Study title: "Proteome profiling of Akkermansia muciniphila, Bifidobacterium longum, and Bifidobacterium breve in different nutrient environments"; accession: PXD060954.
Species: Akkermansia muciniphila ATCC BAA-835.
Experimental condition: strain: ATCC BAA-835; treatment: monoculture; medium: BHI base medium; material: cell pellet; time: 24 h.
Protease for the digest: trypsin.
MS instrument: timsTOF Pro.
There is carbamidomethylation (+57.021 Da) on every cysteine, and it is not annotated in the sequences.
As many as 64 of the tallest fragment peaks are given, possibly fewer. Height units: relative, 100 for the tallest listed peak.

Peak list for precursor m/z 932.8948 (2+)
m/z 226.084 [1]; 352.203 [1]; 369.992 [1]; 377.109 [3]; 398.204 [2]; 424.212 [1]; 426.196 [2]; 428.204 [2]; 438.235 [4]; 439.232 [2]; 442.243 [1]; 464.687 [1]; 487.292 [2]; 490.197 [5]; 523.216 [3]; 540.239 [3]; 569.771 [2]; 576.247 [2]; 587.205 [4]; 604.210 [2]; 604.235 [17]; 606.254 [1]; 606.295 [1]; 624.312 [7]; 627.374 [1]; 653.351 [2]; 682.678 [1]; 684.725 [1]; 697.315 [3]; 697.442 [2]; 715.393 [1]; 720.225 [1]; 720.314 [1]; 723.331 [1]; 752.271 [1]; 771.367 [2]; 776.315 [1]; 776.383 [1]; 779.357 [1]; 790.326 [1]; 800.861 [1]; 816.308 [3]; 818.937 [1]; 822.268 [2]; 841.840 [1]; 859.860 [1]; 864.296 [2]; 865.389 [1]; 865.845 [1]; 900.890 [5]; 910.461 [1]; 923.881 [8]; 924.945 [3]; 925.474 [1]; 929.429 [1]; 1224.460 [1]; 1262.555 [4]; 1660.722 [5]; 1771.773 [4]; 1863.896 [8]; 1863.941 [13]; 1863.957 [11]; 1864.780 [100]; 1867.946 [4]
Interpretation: M[Oxidation]GN[Deamidated]GLNPDYDFWSFGK
Estimated probability: 80%
Ions assigned:
ion	m/z
b4	377.109
b5-CH4SO	426.196
y4	438.235
b5	490.197
b6-CH4SO	540.239
b6-NH3	587.205
b6	604.235
y5-H2O	606.295
y5	624.312
b8	816.308
parent-CH4SO²⁺	900.890
parent-H2O²⁺	923.881
b11-NH3	1224.460
y14	1660.722
parent	1864.780